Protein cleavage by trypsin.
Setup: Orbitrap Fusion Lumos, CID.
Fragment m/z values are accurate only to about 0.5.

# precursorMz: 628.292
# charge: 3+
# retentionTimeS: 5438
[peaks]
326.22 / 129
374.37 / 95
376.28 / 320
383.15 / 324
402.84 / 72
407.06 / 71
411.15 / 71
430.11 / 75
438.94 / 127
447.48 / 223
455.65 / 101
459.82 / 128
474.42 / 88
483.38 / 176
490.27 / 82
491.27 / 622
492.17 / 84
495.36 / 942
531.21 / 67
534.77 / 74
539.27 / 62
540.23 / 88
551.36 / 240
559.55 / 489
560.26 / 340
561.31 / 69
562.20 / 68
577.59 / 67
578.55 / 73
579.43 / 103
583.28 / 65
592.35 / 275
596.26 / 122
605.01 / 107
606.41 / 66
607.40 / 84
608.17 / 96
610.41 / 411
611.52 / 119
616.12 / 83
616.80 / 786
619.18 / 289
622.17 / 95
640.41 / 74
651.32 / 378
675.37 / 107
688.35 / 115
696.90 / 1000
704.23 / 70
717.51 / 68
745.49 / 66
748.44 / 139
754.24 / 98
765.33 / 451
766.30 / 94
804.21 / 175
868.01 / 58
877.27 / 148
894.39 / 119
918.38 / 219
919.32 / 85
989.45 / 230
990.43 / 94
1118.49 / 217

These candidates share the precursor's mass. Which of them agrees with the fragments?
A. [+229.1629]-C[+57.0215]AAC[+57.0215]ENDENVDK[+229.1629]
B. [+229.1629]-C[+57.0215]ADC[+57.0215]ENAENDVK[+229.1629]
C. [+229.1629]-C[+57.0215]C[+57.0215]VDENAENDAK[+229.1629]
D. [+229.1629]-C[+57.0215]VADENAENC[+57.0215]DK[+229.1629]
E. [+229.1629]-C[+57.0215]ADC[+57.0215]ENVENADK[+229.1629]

D = [+229.1629]-C[+57.0215]VADENAENC[+57.0215]DK[+229.1629]. Ion types: b and y; matched: 5 for A, 2 for B, 8 for C, 17 for D and 4 for E.

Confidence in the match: 99%
Marked peaks:
376.28 y1
491.27 y2
651.32 y3
326.22 y3++
765.33 y4
383.15 y4++
894.39 y5
483.38 y6++
540.23 y7++
605.01 y8++
560.26 b3
675.37 b4
804.21 b5
918.38 b6
459.82 b6++
989.45 b7
495.36 b7++
1118.49 b8
559.55 b8++
616.80 b9++
696.90 b10++
754.24 b11++
531.21 y7-H2O++
745.49 b11-H2O++
492.17 y2 isotope
561.31 b3 isotope
766.30 y4 isotope
919.32 b6 isotope
990.43 b7 isotope